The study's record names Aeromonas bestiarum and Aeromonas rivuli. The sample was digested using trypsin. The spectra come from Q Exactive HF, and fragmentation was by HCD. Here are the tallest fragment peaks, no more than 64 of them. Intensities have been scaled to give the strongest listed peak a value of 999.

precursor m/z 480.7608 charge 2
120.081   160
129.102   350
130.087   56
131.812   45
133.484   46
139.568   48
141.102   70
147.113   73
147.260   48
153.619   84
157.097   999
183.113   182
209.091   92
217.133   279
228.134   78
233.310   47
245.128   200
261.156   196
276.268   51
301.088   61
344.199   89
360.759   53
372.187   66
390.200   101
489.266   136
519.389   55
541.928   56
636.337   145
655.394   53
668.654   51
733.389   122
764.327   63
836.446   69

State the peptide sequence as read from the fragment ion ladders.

With m/z 480.7608 and charge 2+, the precursor has a neutral mass of 959.507 Da.

Series: y; read from: C-terminus; start: water plus a proton (19.018):
y1 147.113: +128.095 = K
y 261.156: +114.043 = a gap consistent with N, or G + G
y 390.200: +129.044 = E
y 489.266: +99.066 = V
y 636.337: +147.071 = F
y 733.389: +97.052 = P
From: last y ion; to: whole peptide (MH+); difference: 227.13 = a gap that may be A + R, or L/I + N, or Q + V (this step gives no order)

b series, reading in from the N-terminus, initial value a proton (1.007):
b 157.097: +156.090 = a gap that may be R, or G + V (this step gives no order)
b 228.134: +71.037 = A

So far the sequence reads {156.090}APFVE{114.043}K, with masses in place of the unread parts.

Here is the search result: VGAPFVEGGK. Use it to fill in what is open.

VG accounts for the 156.090 gap (calc. 156.090).
GG accounts for the 114.043 gap (calc. 114.043).
The peptide's calculated mass is 959.508 Da.

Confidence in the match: confident
Fragment assignments:
120.081 immonium F
129.102 a2
130.087 y1-NH3
147.113 y1
157.097 b2
217.133 internal-PF-CO
228.134 b3
245.128 internal-PF
261.156 y3
344.199 internal-PFV
372.187 y4-H2O
390.200 y4
489.266 y5
636.337 y6
733.389 y7